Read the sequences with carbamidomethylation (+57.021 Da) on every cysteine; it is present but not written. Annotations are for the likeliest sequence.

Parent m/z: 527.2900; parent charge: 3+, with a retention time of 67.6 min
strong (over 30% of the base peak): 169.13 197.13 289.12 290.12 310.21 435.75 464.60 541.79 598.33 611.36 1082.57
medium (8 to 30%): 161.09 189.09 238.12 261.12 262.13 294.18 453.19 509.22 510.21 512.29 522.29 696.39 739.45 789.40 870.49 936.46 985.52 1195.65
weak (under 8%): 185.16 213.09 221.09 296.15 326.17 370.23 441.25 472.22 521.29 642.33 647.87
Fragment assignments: 1082.57 -> y9+ | 541.79 -> y9++ | 197.13 -> internal PV | 464.60 -> y12+++ | 435.75 -> y7++ | 598.33 -> y10++ | 611.36 -> y5+ | 169.13 -> internal PV-CO | 310.21 -> internal PVI | 696.39 -> y12++ | 522.29 -> internal PVIPD | 161.09 -> a2+ | 189.09 -> b2+ | 512.29 -> y4+ | 739.45 -> y6+ | 870.49 -> y7+ | 1195.65 -> y10+ | 294.18 -> y2+ | 985.52 -> y8+ | 441.25 -> y3+ | 326.17 -> internal IPD | 521.29 -> prec-H2O+++ | 472.22 -> internal PDMK | 213.09 -> internal PD | 642.33 -> internal PDMKVA | 647.87 -> y11++ | 370.23 -> y6++
Peptide: STPVIPDMKVAFFK (very high)
PTMs: none; Molecular formula: C75H118N16O19S; Calculated monoisotopic mass: 1578.8480 Da; Error: +0.1 ppm; Bonds covered: 11 of 13; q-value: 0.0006; Species: Saccharomyces cerevisiae; Neutral mass: 1578.848 Da; Order not fixed by the main ion series: S1-T2, F13-K14

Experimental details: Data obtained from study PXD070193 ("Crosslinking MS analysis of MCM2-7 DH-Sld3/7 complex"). In terms of species, the sample is from Saccharomyces cerevisiae. BS3-crosslinked complex, glycerol gradient purified, acetone precipitated, reduced, alkylated, LysC/trypsin digested, C18 StageTip desalted, Superdex 30 SEC fractionated; nanoLC-MS/MS on Orbitrap Fusion Lumos. The sample: run type: fraction series; material: purified MCM2-7 double hexamer-Sld3/Sld7 protein complex; treatment: BS3 crosslinking; dose: 5 mM BS3; extract: tryptic peptides, size exclusion enriched crosslinked peptides; fraction: SEC fraction 10. The digest was prepared with trypsin. What were the spectra measured on? Orbitrap Fusion Lumos.